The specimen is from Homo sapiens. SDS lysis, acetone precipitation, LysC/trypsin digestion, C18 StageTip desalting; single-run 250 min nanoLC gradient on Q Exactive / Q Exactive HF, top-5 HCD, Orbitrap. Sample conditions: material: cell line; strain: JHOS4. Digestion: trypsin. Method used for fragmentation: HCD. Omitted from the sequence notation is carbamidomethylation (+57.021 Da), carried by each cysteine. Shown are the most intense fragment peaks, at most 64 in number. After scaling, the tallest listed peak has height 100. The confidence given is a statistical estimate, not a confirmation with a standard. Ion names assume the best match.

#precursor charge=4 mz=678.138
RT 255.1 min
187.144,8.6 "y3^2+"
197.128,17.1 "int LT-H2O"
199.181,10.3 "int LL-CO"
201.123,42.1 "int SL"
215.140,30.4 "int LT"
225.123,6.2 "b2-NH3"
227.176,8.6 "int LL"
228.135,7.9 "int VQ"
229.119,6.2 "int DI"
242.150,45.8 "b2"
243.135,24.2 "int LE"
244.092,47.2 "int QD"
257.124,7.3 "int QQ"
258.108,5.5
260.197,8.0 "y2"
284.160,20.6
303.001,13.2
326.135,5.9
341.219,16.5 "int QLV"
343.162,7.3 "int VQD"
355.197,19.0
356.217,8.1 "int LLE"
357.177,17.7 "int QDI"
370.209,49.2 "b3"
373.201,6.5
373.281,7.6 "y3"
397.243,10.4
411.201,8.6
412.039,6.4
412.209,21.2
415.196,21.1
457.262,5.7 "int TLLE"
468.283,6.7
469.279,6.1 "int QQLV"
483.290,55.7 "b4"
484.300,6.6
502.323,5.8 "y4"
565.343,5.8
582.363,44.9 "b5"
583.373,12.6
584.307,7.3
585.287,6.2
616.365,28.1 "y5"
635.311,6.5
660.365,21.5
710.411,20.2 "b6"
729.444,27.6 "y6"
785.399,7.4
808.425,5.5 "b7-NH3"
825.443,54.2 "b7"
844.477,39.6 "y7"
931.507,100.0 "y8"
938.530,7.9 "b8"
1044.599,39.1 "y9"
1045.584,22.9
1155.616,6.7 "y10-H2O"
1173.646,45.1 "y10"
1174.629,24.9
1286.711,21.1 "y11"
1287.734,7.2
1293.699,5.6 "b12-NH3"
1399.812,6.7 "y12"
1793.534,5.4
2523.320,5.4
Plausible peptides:
- IQQLVQDIASLTLLEISDLNELLK: secure, 99%
Modifications: none; Molecular formula: C121H209N29O40; Measured neutral mass: 2708.523 Da; Order not shown by the fragments: I1-Q2, A9-T12, L23-K24